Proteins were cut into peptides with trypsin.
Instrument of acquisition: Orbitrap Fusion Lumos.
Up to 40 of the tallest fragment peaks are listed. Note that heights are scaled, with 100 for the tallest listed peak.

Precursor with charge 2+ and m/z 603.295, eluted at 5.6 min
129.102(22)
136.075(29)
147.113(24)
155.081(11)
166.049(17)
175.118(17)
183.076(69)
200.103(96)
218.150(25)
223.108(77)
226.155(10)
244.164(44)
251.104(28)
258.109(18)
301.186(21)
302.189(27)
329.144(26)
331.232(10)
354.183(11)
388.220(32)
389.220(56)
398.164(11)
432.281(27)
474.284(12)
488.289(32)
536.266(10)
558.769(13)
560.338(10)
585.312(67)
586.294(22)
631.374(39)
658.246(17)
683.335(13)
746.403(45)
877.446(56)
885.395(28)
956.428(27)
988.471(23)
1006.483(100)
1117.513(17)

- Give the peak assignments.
  147.113 [y1] | 218.150 [y2] | 331.232 [y3] | 432.281 [y4] | 560.338 [y5] | 631.374 [y6] | 746.403 [y7] | 877.446 [y8] | 1006.483 [y9] | 200.103 [b2] | 329.144 [b3] | 129.102 [y1-H2O] | 988.471 [y9-H2O] | 1117.513 [y10-NH3] | 558.769 [y10-H2O++] | 183.076 [b2-NH3] | 258.109 [internal QE]

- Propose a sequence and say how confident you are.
  AQEMDAQTIAK (prob. 99%)

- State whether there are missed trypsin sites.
  None.

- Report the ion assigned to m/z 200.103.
  The signal at m/z 200.103 corresponds to b2, namely the first 2 residues (AQ), charge 1+.

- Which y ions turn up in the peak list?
  y1, y2, y3, y4, y5, y6, y7, y8 and y9.

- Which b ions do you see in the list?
  b2 and b3.